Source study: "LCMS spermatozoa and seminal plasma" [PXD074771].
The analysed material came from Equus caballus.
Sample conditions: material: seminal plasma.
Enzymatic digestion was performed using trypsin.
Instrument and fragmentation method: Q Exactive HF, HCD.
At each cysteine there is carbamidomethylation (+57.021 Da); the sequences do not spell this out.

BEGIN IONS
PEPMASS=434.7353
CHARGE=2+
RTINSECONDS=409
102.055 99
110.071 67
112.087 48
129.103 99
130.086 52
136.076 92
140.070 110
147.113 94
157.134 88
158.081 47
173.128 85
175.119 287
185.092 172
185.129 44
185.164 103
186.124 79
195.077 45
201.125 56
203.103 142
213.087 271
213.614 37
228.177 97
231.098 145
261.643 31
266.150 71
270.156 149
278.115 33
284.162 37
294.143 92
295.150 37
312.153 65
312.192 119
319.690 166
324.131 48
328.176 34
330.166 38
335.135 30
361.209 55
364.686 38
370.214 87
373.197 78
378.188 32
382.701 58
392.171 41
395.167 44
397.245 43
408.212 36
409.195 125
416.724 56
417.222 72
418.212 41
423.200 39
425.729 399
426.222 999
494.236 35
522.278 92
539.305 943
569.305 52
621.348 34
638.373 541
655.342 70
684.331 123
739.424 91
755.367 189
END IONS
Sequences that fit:
- ETVINHR	secure
Formula: C36H61N13O12 | Bonds covered: 5 of 6 | From protein: Low-density lipoprotein receptor-related protein 2 (LRP2, F6ZGI6) | Protein's organism: Equus caballus | Neutral mass: 867.456 Da | Residues the ladder does not order: N5-H6
Peak labels: a1 (102.06), Imm-H (110.07), Imm-R-NH3 (112.09), int(TV-CO) (173.13), y1 (175.12), int(TV) (201.13), a2 (203.10), b2-H2O (213.09), b2 (231.10), y4-NH3++ (261.64), y4++ (270.16), y2-NH3 (295.15), b3-H2O (312.15), y5++ (319.69), b3 (330.17), y6-H2O++ (361.21), y6++ (370.21), y3-H2O (408.21), y3-NH3 (409.20), precursor-H2O++ (425.73), y3 (426.22), y4-NH3 (522.28), y4 (539.31), y5-NH3 (621.35), y5 (638.37), y6 (739.42)